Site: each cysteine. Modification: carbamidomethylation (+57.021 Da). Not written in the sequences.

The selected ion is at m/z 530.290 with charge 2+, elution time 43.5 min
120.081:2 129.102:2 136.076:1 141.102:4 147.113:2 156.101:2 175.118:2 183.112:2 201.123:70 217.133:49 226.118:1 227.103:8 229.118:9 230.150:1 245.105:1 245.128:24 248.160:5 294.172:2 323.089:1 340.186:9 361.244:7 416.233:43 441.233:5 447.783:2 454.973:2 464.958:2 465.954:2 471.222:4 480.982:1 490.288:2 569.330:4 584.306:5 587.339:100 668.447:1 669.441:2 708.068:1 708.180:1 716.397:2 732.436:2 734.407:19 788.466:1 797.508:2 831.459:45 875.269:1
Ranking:
* DLPFPEITK | very strong
Calculated mass: 1058.5648 Da; Explained intensity: 92%; Bonds covered: 7 of 8; From protein: SWI/SNF-related matrix-associated actin-dependent regulator of chromatin subfamily E member 1-related (HMG20B, Q9P0W2); Location: 94-102; Taxon: Homo sapiens; Order taken from the database: D1-L2
What each peak is: 120.081 F immonium, 129.102 y(1)-H2O+, 147.113 y(1)+, 201.123 a(2)+, 217.133 internal PF-CO, 227.103 internal PE, 229.118 b(2)+, 230.150 y(2)-H2O+, 245.128 internal PF, 248.160 y(2)+, 294.172 y(5)++, 340.186 internal PEI, 361.244 y(3)+, 416.233 y(7)++, 441.233 internal PEIT, 471.222 internal PFPE, 490.288 y(4)+, 569.330 y(5)-H2O+, 584.306 internal PFPEI, 587.339 y(5)+, 716.397 y(6)-H2O+, 734.407 y(6)+, 831.459 y(7)+

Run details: The sample was sourced from Homo sapiens. Fragmentation was carried out by HCD.